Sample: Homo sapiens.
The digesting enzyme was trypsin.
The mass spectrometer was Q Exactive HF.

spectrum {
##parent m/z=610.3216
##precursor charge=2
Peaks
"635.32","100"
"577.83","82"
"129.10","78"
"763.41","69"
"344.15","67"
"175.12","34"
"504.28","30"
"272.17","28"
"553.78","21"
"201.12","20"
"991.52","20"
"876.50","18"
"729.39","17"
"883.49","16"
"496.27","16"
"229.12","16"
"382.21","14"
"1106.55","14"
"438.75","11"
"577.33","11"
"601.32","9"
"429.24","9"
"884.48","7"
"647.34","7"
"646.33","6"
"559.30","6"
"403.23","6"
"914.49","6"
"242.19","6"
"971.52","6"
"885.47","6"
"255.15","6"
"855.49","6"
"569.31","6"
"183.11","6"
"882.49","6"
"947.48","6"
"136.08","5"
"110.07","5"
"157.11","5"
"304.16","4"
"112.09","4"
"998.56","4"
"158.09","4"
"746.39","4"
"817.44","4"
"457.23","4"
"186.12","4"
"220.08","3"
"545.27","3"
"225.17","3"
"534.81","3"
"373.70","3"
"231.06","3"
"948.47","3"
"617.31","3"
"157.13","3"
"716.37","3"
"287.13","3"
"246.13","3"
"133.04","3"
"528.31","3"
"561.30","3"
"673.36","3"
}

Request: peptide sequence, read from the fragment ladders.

With a charge of 2+, the precursor at m/z 610.3216 amounts to 1218.629 Da as a neutral molecule.

Series: y; read from: C-terminus; start: water plus a proton (19.018):
y1 175.12: +156.10 = R
y2 304.16: +129.04 = E
y3 403.23: +99.07 = V
y4 504.28: +101.05 = T
y5 635.32: +131.04 = M
y6 763.41: +128.09 = K
y7 876.50: +113.09 = L/I
y8 991.52: +115.02 = D
y9 1106.55: +115.03 = D
Last y -> MH+ (whole peptide): 113.09 = L/I

b fragments, read from the N-terminus, starting with one proton (1.007):
b2 229.12: +228.11 = a gap consistent with D + L/I, or E + V, or M + P
b3 344.15: +115.03 = D
b4 457.23: +113.08 = L/I
b6 716.37: +259.14 = a gap consistent with K + M

With a calculated mass of 1218.628 Da, LDDLKMTVER is the matched peptide. These steps cannot tell L from I.

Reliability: secure
Peak identities:
y_1 175.12
y_2 304.16
y_3 403.23
y_4 504.28
y_5 635.32
y_6 763.41
y_6++ 382.21
y_7 876.50
y_7++ 438.75
y_8 991.52
y_8++ 496.27
y_9 1106.55
y_9++ 553.78
b_2 229.12
b_3 344.15
b_4 457.23
b_6 716.37
y_1-H2O 157.11
y_1-NH3 158.09
y_2-NH3 287.13
y_5-H2O 617.31
y_6-NH3 746.39
y_6-NH3++ 373.70
y_9-NH3++ 545.27
a_2 201.12
a_4 429.24
parent-H2O++ 601.32
internal DD 231.06
internal LK 242.19
Imm-R-NH3 112.09